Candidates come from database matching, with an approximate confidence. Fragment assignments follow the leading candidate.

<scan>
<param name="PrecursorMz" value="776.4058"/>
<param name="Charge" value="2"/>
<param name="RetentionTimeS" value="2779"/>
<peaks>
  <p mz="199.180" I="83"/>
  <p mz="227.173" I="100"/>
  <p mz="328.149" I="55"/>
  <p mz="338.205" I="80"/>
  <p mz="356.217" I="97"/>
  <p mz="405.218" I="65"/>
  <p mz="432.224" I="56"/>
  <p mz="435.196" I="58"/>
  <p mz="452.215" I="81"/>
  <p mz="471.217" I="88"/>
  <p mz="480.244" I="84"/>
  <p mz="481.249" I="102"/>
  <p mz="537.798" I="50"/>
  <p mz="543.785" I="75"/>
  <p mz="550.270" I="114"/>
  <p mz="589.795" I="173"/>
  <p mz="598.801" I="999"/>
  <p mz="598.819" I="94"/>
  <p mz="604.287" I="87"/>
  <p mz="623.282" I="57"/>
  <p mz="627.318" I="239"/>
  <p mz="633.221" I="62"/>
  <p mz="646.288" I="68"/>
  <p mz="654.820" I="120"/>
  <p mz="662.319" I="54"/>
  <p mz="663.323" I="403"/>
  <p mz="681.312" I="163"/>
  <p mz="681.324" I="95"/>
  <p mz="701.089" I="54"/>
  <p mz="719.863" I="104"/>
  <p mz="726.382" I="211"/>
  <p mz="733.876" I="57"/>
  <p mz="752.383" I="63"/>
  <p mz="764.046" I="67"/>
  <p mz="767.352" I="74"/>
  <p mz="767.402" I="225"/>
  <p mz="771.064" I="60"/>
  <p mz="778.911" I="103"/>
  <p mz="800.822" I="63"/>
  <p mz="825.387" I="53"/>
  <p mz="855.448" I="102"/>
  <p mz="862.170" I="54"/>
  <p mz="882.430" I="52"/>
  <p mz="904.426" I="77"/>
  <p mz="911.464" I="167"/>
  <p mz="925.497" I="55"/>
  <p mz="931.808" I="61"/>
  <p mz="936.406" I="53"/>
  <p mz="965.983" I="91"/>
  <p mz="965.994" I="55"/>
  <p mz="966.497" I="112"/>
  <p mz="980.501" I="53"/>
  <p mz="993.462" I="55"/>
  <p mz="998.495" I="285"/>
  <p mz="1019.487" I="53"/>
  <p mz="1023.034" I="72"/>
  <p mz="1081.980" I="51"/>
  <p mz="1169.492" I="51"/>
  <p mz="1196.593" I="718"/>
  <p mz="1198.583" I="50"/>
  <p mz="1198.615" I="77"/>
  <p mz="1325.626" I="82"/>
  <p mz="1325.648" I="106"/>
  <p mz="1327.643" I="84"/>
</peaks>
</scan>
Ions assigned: y4 at 480.244, y5 at 627.318, y6 at 726.382, y8 at 911.464, y9 at 998.495, y10++ at 550.270, y11 at 1196.593, y11++ at 598.801, y12 at 1325.648, y12++ at 663.323, y13++ at 719.863, b2 at 227.173, b3 at 356.217, b9 at 925.497, y11-H2O++ at 589.795, b3-H2O at 338.205, a2 at 199.180, prec-H2O++ at 767.402, int(EPT) at 328.149, int(GQVF) at 432.224, int(PTSGQ) at 471.217
Putative peptide: LIEPTSGQVFFEGK (almost certain, 99%)
Calculated monoisotopic mass: 1550.7981 Da
Explained intensity: 59%
Backbone bonds with an ion: 9 of 13
Protein: Trehalose/maltose import ATP-binding protein MalK (NEF87_002474, A0ABY6HUG6)
Residues: 68-81
Taxon: Candidatus Lokiarchaeum
Neutral mass: 1550.797 Da
Order not shown by the fragments: G7-Q8, F11-K14

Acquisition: Sample species: Candidatus Lokiarchaeum ossiferum. Digestion protease: trypsin. The mass spectrometer was timsTOF HT.